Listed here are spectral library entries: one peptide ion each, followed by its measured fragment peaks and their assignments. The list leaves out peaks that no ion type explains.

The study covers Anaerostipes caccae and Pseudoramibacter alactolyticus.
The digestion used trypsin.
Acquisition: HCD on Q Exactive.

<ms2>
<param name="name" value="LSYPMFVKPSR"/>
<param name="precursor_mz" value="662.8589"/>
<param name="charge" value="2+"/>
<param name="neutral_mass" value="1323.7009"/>
<mass_to_charge>136.076 961.531 481.268 733.438 120.081 201.124 562.799 487.296 586.361 864.486 359.204 201.105 229.100 175.119 346.176 173.129 183.113 376.168 367.222 261.124 1211.617 342.178</mass_to_charge>
<RelativeIntensity>100.00 81.79 72.85 29.91 24.66 23.45 22.74 21.39 19.38 19.19 15.94 15.32 13.73 11.23 8.84 8.22 8.22 7.97 7.53 6.85 5.87 5.39</RelativeIntensity>
<ann>"immonium Y" "y8" "y8^2" "y6" "immonium F" "b2" "y9^2" "y4" "y5" "y7" "y3" "PM-28 internal" "PM internal" "y1" "b3-18" "a2" "b2-18" "PMF internal" "y6^2" "YP internal" "y10" "y3-17"</ann>
</ms2>
Confidence: high, 99%

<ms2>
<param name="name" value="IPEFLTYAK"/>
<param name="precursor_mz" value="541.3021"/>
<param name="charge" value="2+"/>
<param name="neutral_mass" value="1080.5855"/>
<mass_to_charge>86.097 484.759 742.414 129.102 871.456 227.103 199.108 120.081 84.081 968.511 147.113 136.076 183.149 482.261 102.055 218.150 84.045 130.087 211.144 595.347 215.138 381.214 374.171 200.140 201.124 187.143</mass_to_charge>
<RelativeIntensity>100.00 39.36 21.52 20.07 19.65 18.42 15.04 14.59 13.89 12.77 12.63 10.02 9.81 8.70 8.42 8.10 7.04 6.95 6.88 6.72 6.34 5.87 5.46 4.42 3.99 2.88</RelativeIntensity>
<ann>"immonium L/I" "y8^2" "y6" "y1-18" "y7" "PE internal" "PE-28 internal" "immonium F" "immonium K-17" "y8" "y1" "immonium Y" "a2" "y4" "immonium E" "y2" "immonium E-18" "y1-17" "b2" "y5" "LT internal" "y3" "PEF internal" "y2-18" "y2-17" "LT-28 internal"</ann>
</ms2>
Confidence: high, 99%

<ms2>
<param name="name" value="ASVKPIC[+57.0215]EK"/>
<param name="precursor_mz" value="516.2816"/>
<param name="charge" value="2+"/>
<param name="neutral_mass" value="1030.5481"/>
<mass_to_charge>129.102 646.322 72.081 84.081 774.417 436.185 147.113 228.170 240.134 159.076 131.081 371.174 130.086 86.097 500.215 387.710 756.402 290.081 133.043 183.149 258.145 507.276 276.154 102.055 549.270 628.312 480.761 596.376 211.145 84.045 418.176 101.108 339.237 960.518</mass_to_charge>
<RelativeIntensity>100.00 66.36 33.89 24.85 17.30 16.67 12.16 11.15 11.15 8.71 7.17 7.09 7.06 6.60 6.46 5.61 4.52 3.92 3.85 3.51 3.20 3.12 3.09 2.99 2.98 2.97 2.92 2.91 2.86 2.06 1.81 1.72 1.69 1.53</RelativeIntensity>
<ann>"y1-18" "y5" "immonium V" "immonium K-17" "y6" "y3" "y1" "VK internal" "b3-18" "b2" "a2" "PIC[+57.0215] internal" "y1-17" "immonium L/I" "PIC[+57.0215]E internal" "y6^2" "b7" "C[+57.0215]E internal" "immonium C(cam)" "PI-28 internal" "b3" "prec-18^2" "y2" "immonium E" "y4" "y5-18" "y8^2" "b6" "PI internal" "immonium E-18" "y3-18" "immonium K" "KPI internal" "y8"</ann>
</ms2>
Confidence: high, 99%

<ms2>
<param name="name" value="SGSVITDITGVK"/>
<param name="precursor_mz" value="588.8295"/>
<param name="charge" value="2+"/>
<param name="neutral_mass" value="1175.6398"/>
<mass_to_charge>86.097 129.102 846.489 733.406 84.081 313.149 232.092 147.113 214.082 226.118 145.060 632.356 88.040 130.086 303.202 404.249 545.298 331.161 244.129 517.330 330.164 945.561</mass_to_charge>
<RelativeIntensity>100.00 29.64 21.33 20.85 17.40 11.73 11.65 11.10 9.29 6.75 6.40 5.61 5.45 5.15 4.74 4.56 4.38 4.27 4.09 3.74 3.62 3.58</RelativeIntensity>
<ann>"immonium L/I" "y1-18" "y8" "y7" "immonium K-17" "b4-18" "b3" "y1" "b3-18" "GSV-18 internal" "b2" "y6" "immonium D" "y1-17" "y3" "y4" "b6" "b4" "GSV internal" "y5" "ITD internal" "y9"</ann>
</ms2>
Confidence: high, 99%

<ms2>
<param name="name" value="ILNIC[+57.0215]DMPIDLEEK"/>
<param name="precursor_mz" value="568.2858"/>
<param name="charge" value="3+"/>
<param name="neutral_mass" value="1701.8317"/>
<mass_to_charge>843.449 633.309 341.218 326.171 746.389 729.360 422.225 129.102 199.180 276.155 227.175 518.282 258.145 387.189 454.304 503.192 426.309 147.112 697.340 439.255 616.288 389.150 407.108 405.200</mass_to_charge>
<RelativeIntensity>100.00 58.45 45.80 38.01 36.77 33.57 33.47 25.44 22.19 20.90 20.23 19.65 17.65 16.48 14.12 13.65 13.62 11.42 10.81 10.13 9.39 8.23 7.19 7.15</RelativeIntensity>
<ann>"y7" "y5" "b3" "PID internal" "y6" "b6" "y7^2" "y1-18" "a2" "y2" "b2" "y4" "y2-18" "y3-18" "b4" "NIC[+57.0215]D internal" "a4" "y1" "PIDLEE internal" "PIDL internal" "y5-17" "IC[+57.0215]D internal" "C[+57.0215]DM internal" "y3"</ann>
</ms2>
Confidence: high, 99%

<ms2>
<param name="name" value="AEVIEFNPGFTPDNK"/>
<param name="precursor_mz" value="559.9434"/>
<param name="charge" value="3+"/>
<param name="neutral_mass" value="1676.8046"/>
<mass_to_charge>473.236 201.087 875.424 120.081 261.156 173.092 438.218 300.156 778.375 129.103 155.082 574.285 243.134 201.123 721.355 185.165 542.286 213.160 215.139 229.119 376.183 342.204 147.112 130.086 615.282 403.199 455.227 456.213 429.209 249.122 302.151 413.238 262.120</mass_to_charge>
<RelativeIntensity>100.00 81.84 75.98 67.97 50.22 49.75 40.35 33.80 31.21 30.77 28.12 28.03 27.55 26.73 24.70 22.94 13.83 13.80 13.11 12.33 11.47 11.41 11.40 10.94 10.79 10.76 10.58 10.45 10.10 9.55 9.43 8.51 7.95</RelativeIntensity>
<ann>"y4" "b2" "y8" "immonium F" "y2" "a2" "y8^2" "b3" "y7" "y1-18" "PG internal" "y5" "IE internal" "EV-28 internal" "y6" "VI-28 internal" "b5" "VI internal" "IE-28 internal" "EV internal" "y3" "EVI internal" "y1" "y1-17" "PGFTPD internal" "PGFT internal" "y4-18" "y4-17" "y8-18^2" "FT internal" "PGF internal" "b4" "FN internal"</ann>
</ms2>
Confidence: high, 99%